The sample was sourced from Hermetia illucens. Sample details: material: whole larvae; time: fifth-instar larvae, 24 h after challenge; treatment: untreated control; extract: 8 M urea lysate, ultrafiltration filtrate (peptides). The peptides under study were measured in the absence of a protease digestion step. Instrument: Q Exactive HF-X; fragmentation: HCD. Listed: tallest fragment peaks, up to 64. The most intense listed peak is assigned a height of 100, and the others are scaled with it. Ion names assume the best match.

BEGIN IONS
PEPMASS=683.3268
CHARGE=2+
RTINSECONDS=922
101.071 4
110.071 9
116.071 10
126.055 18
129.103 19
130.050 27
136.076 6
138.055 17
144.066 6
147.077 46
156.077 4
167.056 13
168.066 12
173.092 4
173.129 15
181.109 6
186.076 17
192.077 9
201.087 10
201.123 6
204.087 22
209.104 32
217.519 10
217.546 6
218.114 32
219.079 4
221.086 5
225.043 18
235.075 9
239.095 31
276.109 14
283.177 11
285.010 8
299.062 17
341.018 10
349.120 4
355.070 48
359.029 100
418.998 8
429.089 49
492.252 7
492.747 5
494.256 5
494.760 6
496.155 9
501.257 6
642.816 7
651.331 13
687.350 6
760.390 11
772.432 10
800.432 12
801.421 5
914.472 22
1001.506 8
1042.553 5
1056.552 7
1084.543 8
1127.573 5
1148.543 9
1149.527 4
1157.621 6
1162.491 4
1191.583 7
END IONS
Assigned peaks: 101.071 (Q immonium); 130.050 (y1-NH3); 147.077 (y1); 173.129 (a2); 201.087 (y2-NH3); 201.123 (b2); 218.114 (y2); 349.120 (NSM[Oxidation] internal); 492.252 (b9-H2O^2+); 492.747 (b9-NH3^2+); 501.257 (b9^2+); 651.331 (precursor-CH4SO^2+); 687.350 (b6); 772.432 (a7); 800.432 (b7); 914.472 (b8); 1001.506 (b9); 1084.543 (b10-CH4SO); 1148.543 (b10)
Best candidate: SLSRENLNSM[Oxidation]AQ
How sure: confident, 99%
Other contenders: n/a
Modified residues: oxidation on M10
Precursor error: +2.6 ppm
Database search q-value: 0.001
Observed mass: 1364.639 Da
Order not shown by the fragments: S1-L2, S3-N6